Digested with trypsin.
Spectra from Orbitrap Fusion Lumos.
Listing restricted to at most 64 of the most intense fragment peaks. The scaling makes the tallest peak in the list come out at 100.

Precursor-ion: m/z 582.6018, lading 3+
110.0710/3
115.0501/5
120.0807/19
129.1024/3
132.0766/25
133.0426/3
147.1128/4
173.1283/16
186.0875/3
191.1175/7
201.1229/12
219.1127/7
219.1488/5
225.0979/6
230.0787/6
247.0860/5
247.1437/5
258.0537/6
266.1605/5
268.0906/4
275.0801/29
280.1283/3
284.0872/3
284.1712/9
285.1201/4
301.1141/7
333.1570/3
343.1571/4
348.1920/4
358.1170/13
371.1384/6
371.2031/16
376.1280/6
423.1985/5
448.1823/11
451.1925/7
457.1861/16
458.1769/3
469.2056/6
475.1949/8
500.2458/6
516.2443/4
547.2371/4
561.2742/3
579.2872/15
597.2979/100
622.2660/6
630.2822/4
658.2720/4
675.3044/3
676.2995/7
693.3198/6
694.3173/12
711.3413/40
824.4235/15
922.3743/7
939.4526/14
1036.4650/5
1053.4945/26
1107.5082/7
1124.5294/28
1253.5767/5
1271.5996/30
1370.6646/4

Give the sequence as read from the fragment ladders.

Neutral precursor mass: 1744.784 Da, from m/z 582.6018 at charge 3+.

The y series goes from the C-terminus, and its starting value is water plus a proton (19.018):
y1 147.1128: +128.0950 = K
y2 284.1712: +137.0584 = H
y3 371.2031: +87.0319 = S
y4 500.2458: +129.0427 = E
y5 597.2979: +97.0521 = P
y6 711.3413: +114.0434 = N
y7 824.4235: +113.0822 = L/I
y8 939.4526: +115.0291 = D
y9 1053.4945: +114.0419 = N
y10 1124.5294: +71.0349 = A
y11 1271.5996: +147.0702 = F
y12 1370.6646: +99.0650 = V
Spacing between the final y ion and MH+: 375.13 = a stretch that the mass alone does not identify

The b ladder begins at 1.007 (a proton) and is read from the N-terminus:
b2 275.0801: +274.0728 = a gap (could be C(+57.02) + N, in either order)
b3 376.1280: +101.0479 = T
b4 475.1949: +99.0669 = V
b5 622.2660: +147.0711 = F
b ion 922.3743: +300.1083 = a gap (could be H + Y, or N + W, in either order)

The steps fix (274.0728 Da)TVFANDLNPESHK, where a mass stands for residues that they leave open. Each L may be isoleucine.

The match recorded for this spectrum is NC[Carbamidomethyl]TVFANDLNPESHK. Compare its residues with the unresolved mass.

274.0728: NC[Carbamidomethyl], 274.074 by calculation
Peptide mass: 1744.784 Da (calculated).

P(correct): 99%
Explained peaks: 110.0710 (immonium H); 120.0807 (immonium F); 129.1024 (y(1)-H2O); 133.0426 (immonium C(cam)); 147.1128 (y(1)); 173.1283 (TV-CO internal); 186.0875 (AN internal); 191.1175 (FA-CO internal); 201.1229 (TV internal); 219.1127 (FA internal); 219.1488 (VF-CO internal); 225.0979 (SH internal); 230.0787 (ND internal); 247.0860 (a(2)); 247.1437 (VF internal); 258.0537 (b(2)-NH3); 266.1605 (y(2)-H2O); 275.0801 (b(2)); 284.1712 (y(2)); 301.1141 (AND internal); 333.1570 (FAN internal); 348.1920 (TVF internal); 358.1170 (b(3)-H2O); 371.2031 (y(3)); 376.1280 (b(3)); 448.1823 (FAND internal); 451.1925 (PESH internal); 457.1861 (b(4)-H2O); 475.1949 (b(4)); 500.2458 (y(4)); 579.2872 (y(5)-H2O); 597.2979 (y(5)); 622.2660 (b(5)); 694.3173 (y(6)-NH3); 711.3413 (y(6)); 824.4235 (y(7)); 922.3743 (b(8)); 939.4526 (y(8)); 1036.4650 (y(9)-NH3); 1053.4945 (y(9)); 1107.5082 (y(10)-NH3); 1124.5294 (y(10)); 1271.5996 (y(11)); 1370.6646 (y(12))